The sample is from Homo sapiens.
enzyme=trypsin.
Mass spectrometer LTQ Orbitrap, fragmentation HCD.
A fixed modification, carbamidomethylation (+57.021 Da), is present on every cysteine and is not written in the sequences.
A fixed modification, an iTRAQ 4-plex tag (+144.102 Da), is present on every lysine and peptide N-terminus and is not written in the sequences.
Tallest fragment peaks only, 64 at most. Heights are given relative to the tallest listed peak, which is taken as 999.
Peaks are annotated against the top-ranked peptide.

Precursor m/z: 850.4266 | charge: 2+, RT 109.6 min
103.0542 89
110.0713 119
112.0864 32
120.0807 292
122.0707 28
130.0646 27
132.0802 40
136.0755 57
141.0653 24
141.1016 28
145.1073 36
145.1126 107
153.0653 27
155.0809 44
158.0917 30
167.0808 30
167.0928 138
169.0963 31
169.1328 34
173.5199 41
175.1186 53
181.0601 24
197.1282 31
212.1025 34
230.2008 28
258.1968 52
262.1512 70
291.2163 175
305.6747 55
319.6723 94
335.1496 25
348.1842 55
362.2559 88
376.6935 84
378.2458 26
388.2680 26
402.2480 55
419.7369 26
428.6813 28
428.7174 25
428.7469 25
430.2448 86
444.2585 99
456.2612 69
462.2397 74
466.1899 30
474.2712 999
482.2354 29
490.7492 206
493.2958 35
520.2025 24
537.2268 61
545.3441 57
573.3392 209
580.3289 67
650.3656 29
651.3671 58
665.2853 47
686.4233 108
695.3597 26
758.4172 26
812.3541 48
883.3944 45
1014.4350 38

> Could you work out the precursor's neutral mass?
1698.839 Da [(m/z − 1.00728) × 2].

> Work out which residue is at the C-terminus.
R (arginine).

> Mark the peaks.
112.0864 R-NH3 immonium, 120.0807 F immonium, 158.0917 y1-NH3+, 175.1186 y1+, 230.2008 a1+, 258.1968 b1+, 335.1496 y2+, 456.2612 b3-H2O+, 466.1899 y3+, 474.2712 b3+, 520.2025 y4-NH3+, 537.2268 y4+, 545.3441 a4+, 573.3392 b4+, 665.2853 y5+, 686.4233 b5+, 812.3541 y6+, 883.3944 y7+, 1014.4350 y8+

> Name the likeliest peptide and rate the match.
{"ITDVIMAFQAMCR": "99%"}